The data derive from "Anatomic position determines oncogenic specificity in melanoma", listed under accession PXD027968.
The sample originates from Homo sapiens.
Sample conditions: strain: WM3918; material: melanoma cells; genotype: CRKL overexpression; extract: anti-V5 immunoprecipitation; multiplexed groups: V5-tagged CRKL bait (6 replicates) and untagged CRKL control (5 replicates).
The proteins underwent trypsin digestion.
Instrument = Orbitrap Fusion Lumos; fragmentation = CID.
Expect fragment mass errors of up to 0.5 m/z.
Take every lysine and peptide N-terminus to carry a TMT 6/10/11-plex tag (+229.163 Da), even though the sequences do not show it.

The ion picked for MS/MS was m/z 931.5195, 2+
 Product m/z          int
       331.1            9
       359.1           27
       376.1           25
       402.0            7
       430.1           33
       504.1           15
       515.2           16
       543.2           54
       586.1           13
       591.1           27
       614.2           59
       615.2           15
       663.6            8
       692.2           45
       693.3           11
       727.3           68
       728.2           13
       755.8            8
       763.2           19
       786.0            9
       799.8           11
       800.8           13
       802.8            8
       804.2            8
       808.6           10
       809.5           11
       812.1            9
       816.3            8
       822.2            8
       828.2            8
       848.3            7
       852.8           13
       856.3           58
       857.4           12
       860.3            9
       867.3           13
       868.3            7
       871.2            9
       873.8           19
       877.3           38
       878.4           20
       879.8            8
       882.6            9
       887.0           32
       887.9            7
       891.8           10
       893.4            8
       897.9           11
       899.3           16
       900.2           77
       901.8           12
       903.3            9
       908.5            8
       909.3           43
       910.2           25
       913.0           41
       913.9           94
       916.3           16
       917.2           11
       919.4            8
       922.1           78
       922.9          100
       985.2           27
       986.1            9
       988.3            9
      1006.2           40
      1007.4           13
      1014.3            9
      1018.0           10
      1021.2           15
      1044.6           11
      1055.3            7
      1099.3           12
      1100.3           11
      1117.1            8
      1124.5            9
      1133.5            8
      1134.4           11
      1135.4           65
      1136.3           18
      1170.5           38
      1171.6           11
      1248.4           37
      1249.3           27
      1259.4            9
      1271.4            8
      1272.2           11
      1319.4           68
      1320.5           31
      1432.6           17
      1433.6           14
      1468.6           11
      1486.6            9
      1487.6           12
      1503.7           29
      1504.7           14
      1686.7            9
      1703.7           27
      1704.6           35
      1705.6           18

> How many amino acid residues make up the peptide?
13 residues long.

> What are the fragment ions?
y1 +K (376.1) | y2 +Q (504.1) | y3 +S (591.1) | y4 +T (692.2) | y5 +A (763.2) | y6 +N (877.3) | y7 +E (1006.2) | y8 +E (1135.4) | y9 +L (1248.4) | y10 +A (1319.4) | y11 +L (1432.6) | y12 +A (1503.7) | b2 +EA (430.1) | b3 +L (543.2) | b4 +A (614.2) | b5 +L (727.3) | b6 +E (856.3) | b7 +E (985.2) | b8 +N (1099.3) | b9 +A (1170.5) | b10 +T (1271.4) | b12 +SQ (1486.6) | y6-NH3 (860.3) | y7-H2O (988.3) | b12-H2O (1468.6) | a1 (331.1) | a2 (402.0) | a3 (515.2) | a4 (586.1) | a6 (828.2) | b1 or y1-NH3 (359.1) | prec-H2O++ (922.1) | b4 13C (615.2) | y4 13C (693.3) | b5 13C (728.2) | b6 13C (857.4) | y6 13C (878.4) | b7 13C (986.1) | y7 13C (1007.4) | y8 13C (1136.3) | b9 13C (1171.6) | y9 13C (1249.3) | y10 13C (1320.5) | y11 13C (1433.6) | y12 13C (1504.7)

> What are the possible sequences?
EALALEENATSQK
Certainty: very strong
Could also be: none in contention

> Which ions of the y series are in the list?
y1, y2, y3, y4, y5, y6, y7, y8, y9, y10, y11 and y12.

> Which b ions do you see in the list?
b2, b3, b4, b5, b6, b7, b8, b9, b10 and b12.